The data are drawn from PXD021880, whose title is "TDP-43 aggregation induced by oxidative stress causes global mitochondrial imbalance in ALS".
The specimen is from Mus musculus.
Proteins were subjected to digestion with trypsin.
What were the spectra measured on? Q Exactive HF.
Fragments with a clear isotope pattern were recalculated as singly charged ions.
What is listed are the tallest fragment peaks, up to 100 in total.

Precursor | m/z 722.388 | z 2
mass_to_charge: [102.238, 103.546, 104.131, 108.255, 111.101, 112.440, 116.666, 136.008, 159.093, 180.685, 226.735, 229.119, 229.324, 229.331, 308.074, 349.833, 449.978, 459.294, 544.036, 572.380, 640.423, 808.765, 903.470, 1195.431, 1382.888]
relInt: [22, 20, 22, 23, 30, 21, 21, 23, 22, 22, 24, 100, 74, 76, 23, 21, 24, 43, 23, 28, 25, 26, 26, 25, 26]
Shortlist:
1) LDAESDLQLAQIK	90%
Modified residues: none | Calculated monoisotopic mass: 1442.7617 Da | Cleavages seen: 3 of 12 | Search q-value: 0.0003 | Protein: Proteasome activator complex subunit 4 (Psme4, Q5SSW2) | Position in protein: 44-56 | Measured neutral mass: 1442.761 Da | Stretches of unproven order: L1-D2, A3-Q8, A10-K13
Peak identities:
b2: 229.12
y4: 459.29
y5: 572.38